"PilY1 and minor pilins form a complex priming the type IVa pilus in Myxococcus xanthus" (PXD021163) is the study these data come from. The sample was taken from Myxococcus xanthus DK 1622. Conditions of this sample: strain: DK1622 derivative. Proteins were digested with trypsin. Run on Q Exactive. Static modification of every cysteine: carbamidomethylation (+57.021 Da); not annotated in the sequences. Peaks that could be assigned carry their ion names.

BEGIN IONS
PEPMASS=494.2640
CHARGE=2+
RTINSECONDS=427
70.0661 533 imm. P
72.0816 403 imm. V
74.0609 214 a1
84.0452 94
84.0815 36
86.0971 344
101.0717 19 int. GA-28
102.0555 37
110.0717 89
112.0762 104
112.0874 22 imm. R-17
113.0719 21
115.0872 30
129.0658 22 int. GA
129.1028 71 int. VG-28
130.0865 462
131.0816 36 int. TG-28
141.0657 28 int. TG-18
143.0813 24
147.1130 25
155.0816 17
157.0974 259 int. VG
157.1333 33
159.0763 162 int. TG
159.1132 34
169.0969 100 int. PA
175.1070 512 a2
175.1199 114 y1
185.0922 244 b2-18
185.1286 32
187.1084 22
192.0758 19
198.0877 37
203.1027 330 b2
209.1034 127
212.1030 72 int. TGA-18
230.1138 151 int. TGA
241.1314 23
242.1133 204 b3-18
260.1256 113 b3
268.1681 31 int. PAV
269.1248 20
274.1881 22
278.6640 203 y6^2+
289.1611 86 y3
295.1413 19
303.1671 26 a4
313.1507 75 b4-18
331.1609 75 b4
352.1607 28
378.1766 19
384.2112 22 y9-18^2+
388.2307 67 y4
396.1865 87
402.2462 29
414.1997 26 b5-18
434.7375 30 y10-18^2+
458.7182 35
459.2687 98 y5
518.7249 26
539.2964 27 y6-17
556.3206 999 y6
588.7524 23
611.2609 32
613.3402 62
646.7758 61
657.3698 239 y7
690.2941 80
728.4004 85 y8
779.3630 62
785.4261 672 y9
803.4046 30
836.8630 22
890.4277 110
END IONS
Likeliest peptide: TTGATPAVGGR (prob. 0.99)
PTMs: none | Calculated mass: 986.5145 Da | Error: -1.1 ppm | Cleavages seen: 8 of 10 | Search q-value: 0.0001 | Protein: Serine/threonine protein kinase (MXAN_5696, Q1D0I9) | Position in protein: 564-574 | Order not fixed by the main ion series: none